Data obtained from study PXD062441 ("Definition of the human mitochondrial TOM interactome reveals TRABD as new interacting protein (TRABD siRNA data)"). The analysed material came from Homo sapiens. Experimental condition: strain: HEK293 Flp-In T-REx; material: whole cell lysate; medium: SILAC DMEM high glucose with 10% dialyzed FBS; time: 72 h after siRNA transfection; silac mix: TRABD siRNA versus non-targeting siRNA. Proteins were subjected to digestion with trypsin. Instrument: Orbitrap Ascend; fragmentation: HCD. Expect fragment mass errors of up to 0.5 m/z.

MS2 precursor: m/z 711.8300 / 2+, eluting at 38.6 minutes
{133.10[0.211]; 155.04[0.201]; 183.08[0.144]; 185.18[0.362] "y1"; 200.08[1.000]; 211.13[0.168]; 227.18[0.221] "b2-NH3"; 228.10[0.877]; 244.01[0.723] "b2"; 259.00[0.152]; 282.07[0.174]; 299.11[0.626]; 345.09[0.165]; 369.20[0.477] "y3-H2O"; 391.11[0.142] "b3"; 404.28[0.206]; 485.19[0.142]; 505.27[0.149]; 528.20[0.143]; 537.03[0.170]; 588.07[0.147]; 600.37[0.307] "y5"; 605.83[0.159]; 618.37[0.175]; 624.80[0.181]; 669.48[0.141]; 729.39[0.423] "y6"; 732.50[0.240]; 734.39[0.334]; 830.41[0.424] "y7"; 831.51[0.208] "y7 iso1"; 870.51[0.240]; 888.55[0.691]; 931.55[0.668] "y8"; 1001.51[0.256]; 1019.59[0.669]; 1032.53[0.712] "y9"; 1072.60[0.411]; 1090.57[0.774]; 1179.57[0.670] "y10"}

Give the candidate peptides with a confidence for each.
DQFTTTEVNMAR[Label:13C(6)15N(4)] - 99%